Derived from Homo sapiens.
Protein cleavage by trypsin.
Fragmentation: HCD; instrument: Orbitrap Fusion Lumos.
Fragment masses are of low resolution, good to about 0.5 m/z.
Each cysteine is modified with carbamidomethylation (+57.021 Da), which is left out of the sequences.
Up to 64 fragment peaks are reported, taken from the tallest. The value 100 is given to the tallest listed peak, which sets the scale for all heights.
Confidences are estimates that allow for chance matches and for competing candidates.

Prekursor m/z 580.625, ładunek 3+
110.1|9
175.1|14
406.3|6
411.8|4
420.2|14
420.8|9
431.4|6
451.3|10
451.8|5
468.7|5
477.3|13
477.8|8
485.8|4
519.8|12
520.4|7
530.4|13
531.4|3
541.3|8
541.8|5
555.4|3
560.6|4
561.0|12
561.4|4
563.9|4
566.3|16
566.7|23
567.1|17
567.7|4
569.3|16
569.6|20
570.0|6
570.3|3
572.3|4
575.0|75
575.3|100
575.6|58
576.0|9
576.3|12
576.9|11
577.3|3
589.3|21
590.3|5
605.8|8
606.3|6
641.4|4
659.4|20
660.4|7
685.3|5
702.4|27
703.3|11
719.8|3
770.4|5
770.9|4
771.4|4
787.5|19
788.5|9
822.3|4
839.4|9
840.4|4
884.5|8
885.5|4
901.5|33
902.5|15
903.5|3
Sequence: [Carbamyl]-RMEELHNQEVQKR
Assignment confidence: 0.75
Not ruled out: something else 0.25
Ions assigned:
110.1	Imm-H
175.1	y_1
420.2	b_6^2
431.4	y_3
451.3	y_7^2
477.3	b_7^2
519.8	y_8^2
530.4	y_4
531.4	y_4 13C
541.3	b_8^2
572.3	b_4-17
575.0	precursor-18^3
589.3	b_4
590.3	b_4 13C
605.8	b_9^2
659.4	y_5
660.4	y_5 13C
685.3	b_5-17
702.4	b_5
703.3	b_5 13C
770.9	y_12^2
787.5	y_6
788.5	y_6 13C
822.3	b_6-17
839.4	b_6
840.4	b_6 13C
884.5	y_7-17
885.5	y_7-17 13C
901.5	y_7
902.5	y_7 13C